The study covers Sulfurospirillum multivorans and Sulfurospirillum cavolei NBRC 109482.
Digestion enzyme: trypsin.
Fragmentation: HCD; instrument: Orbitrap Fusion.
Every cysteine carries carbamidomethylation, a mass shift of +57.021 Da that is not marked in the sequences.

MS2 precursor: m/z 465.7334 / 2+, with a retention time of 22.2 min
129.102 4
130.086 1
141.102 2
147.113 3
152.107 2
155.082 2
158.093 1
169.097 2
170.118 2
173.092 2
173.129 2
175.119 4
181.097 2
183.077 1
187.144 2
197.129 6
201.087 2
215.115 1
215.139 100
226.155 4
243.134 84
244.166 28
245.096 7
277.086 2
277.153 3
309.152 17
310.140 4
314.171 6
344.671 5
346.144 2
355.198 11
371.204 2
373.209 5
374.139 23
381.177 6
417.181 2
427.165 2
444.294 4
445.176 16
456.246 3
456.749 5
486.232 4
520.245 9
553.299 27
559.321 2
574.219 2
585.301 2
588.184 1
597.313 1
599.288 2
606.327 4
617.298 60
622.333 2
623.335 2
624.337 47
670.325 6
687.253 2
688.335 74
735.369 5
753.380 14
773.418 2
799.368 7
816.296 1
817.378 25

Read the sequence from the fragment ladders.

A neutral mass of 929.452 Da follows from the precursor at m/z 465.7334 with charge 2+.

Take water plus a proton (19.018) as the start and read the y series from the C-terminus:
y1 147.113: +128.095 = K
y2 244.166: +97.053 = P
y3 373.209: +129.043 = E
y4 520.245: +147.036 = M(+15.99)
y5 617.298: +97.053 = P
y6 688.335: +71.037 = A
y7 817.378: +129.043 = E
Delta mass, final y ion to intact peptide (MH+): 113.08 = L/I

With a proton (1.007) as the starting point, the b ladder from the N-terminus reads:
b2 243.134: +242.127 = a gap that may be E + L/I, or K + N (this step gives no order)
b3 314.171: +71.037 = A

The matched peptide reads LEAPM(ox)EPK and has a calculated mass of 929.453 Da. Telling L from I takes more than these masses.

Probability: 99%
Fragment annotation:
- y1-H2O, 129.102
- y1-NH3, 130.086
- int AP-CO, 141.102
- y1, 147.113
- int AP, 169.097
- int EA-CO, 173.092
- int EA-H2O, 183.077
- int EA, 201.087
- a2, 215.139
- y2-H2O, 226.155
- b2, 243.134
- y2, 244.166
- int PM(ox), 245.096
- int M(ox)E, 277.086
- y5-CH4SO++, 277.153
- y5++, 309.152
- b3, 314.171
- y6++, 344.671
- y3-H2O, 355.198
- y3, 373.209
- int PM(ox)E, 374.139
- int EAPM(ox), 445.176
- y4-CH4SO, 456.246
- y4, 520.245
- y5-CH4SO, 553.299
- y5-H2O, 599.288
- y5, 617.298
- y6-CH4SO, 624.337
- y6-H2O, 670.325
- y6, 688.335
- y7-CH4SO, 753.380
- y7-H2O, 799.368
- y7, 817.378